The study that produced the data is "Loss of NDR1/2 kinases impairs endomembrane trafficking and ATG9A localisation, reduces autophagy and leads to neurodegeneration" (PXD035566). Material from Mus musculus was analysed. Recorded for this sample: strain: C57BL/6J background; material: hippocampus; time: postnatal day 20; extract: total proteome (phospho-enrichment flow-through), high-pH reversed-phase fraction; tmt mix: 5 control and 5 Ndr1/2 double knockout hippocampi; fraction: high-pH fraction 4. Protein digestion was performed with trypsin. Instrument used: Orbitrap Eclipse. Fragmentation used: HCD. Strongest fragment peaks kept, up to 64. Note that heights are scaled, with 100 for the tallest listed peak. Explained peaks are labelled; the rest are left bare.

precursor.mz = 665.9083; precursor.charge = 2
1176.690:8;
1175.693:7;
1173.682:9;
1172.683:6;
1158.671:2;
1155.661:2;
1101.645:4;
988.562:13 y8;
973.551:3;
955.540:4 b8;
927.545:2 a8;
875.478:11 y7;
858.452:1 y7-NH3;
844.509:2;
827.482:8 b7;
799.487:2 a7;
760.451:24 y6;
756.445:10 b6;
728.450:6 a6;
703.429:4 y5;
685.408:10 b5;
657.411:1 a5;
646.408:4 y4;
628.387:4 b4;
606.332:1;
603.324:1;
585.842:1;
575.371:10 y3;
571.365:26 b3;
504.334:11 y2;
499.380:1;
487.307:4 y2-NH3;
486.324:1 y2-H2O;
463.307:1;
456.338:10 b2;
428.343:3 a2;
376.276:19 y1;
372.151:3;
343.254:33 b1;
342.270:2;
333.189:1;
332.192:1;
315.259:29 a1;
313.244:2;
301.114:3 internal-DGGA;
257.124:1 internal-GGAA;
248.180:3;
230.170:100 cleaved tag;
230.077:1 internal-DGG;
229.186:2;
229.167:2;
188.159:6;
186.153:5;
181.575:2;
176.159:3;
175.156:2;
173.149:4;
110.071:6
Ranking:
1. (+229.16)-IIDGGAAQK(+229.16) 99%
Mods: a TMT 6/10/11-plex tag on the N-terminus and a TMT 6/10/11-plex tag on K9
Elemental formula: C53[13C]8H105N13[15N]2O17
Theoretical neutral mass: 1329.8022 Da
Precursor mass error: -0.1 ppm
Share of listed intensity explained: 79%
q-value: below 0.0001
Taxon: Mus musculus